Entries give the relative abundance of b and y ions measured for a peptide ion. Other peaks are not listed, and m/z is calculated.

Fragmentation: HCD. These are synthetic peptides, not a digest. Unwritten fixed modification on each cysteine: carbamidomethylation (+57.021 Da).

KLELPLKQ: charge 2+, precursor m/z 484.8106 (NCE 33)
147.076 83 y1
242.186 21 b2
275.171 51 y2
371.229 11 b3
388.255 4 y3
484.313 43 b4
485.308 100 y4
581.366 17 b5
598.392 19 y5
694.450 34 b6
727.435 17 y6
822.545 19 b7
840.519 19 y7

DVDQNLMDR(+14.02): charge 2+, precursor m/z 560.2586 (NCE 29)
189.135 37 y1
215.103 33 b2
304.162 20 y2
435.202 45 y3
548.286 32 y4
662.329 60 y5
790.388 25 y6
905.415 100 y7

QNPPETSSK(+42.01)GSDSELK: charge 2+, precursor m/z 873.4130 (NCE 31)
147.113 4 y1
243.109 7 b2
260.197 8 y2
476.271 5 y4
703.836 9 y13 2+
735.352 7 y7
752.362 100 y14 2+
905.457 2 y8
992.490 4 y9
1079.521 7 y10
1180.569 8 y11
1309.612 1 y12
1406.665 11 y13
1503.717 10 y14

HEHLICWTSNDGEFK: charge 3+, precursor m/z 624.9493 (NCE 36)
147.113 30 y1
259.130 10 b4 2+
267.109 35 b2
294.181 64 y2
315.672 8 b5 2+
395.687 19 b6 2+
404.168 53 b3
423.224 10 y3
480.245 50 y4
517.252 100 b4
595.272 25 y5
630.336 52 b5
709.315 25 y6
790.366 33 b6
796.347 61 y7
897.395 71 y8
1083.474 22 y9
1243.505 8 y10

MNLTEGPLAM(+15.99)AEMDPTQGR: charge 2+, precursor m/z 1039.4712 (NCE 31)
175.119 4 y1
232.140 8 y2
246.091 34 b2
359.175 14 b3
360.199 1 y3
460.222 5 b4
461.247 2 y4
558.299 100 y5
589.265 2 b5
673.326 10 y6
716.832 7 y13 2+
745.342 2 y14 2+
804.367 12 y7
933.409 11 y8
1004.447 19 y9
1151.482 12 y10
1222.519 11 y11
1432.656 8 y13
1489.677 13 y14
1618.720 2 y15

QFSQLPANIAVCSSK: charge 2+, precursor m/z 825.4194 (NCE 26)
276.134 8 b2
321.177 2 y3
363.166 8 b3
481.208 8 y4
491.225 5 b4
523.769 5 y10 2+
580.276 5 y5
604.309 10 b5
651.313 8 y6
761.390 1 y14 2+
764.397 2 y7
878.440 4 y8
949.477 2 y9
1046.530 100 y10
1159.614 13 y11
1287.673 3 y12
1374.705 10 y13

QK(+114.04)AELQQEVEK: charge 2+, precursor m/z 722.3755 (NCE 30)
147.113 33 y1
276.155 47 y2
371.204 16 b2
375.224 30 y3
442.241 14 b3
504.266 30 y4
535.267 6 b8 2+
632.325 38 y5
649.323 5 b10 2+
658.346 10 y10 2+
684.367 7 b5
760.384 51 y6
812.426 6 b6
873.468 59 y7
1002.510 54 y8
1073.547 100 y9
1297.638 4 b10
1315.685 3 y10

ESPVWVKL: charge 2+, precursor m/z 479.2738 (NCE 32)
132.102 31 y1
217.082 67 b2
260.197 72 y2
314.135 4 b3
359.265 23 y3
371.237 100 y6 2+
413.203 2 b4
545.345 83 y4
599.282 5 b5
644.413 30 y5
741.466 81 y6

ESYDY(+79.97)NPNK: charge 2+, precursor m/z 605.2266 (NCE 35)
147.113 20 y1
217.082 12 b2
261.156 18 y2
358.208 100 y3
472.251 23 y4
497.189 7 y7 2+
715.281 46 y5
830.308 91 y6
993.371 21 y7
1080.403 5 y8

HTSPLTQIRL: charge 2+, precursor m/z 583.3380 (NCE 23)
239.114 76 b2
326.146 19 b3
420.769 5 y7 2+
517.791 10 b9 2+
840.530 48 y7
927.562 100 y8
1028.610 38 y9